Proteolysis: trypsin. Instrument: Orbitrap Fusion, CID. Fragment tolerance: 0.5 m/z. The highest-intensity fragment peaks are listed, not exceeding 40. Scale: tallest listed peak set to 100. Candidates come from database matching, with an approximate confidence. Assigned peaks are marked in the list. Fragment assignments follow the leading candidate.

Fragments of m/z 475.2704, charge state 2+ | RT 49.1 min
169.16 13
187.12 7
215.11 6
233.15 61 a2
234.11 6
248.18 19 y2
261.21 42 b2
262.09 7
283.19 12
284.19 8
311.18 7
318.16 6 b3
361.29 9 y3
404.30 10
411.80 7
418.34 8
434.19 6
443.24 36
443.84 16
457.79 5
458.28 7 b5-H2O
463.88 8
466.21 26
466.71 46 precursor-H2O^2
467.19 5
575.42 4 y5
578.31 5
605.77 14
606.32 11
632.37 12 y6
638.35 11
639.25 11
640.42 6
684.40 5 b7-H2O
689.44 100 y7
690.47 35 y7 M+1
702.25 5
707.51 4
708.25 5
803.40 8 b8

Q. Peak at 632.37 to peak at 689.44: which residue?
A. The difference is 57.07, which corresponds to glycine (G), residue mass 57.02.

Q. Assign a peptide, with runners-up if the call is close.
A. M[Oxidation]LGGTLITK
Estimated probability: 99%
Runners-up: none close

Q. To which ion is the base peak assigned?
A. The signal at m/z 689.44 corresponds to y7, namely the last 7 residues (GGTLITK), charge 1+.

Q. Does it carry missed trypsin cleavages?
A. Missed cleavages: none.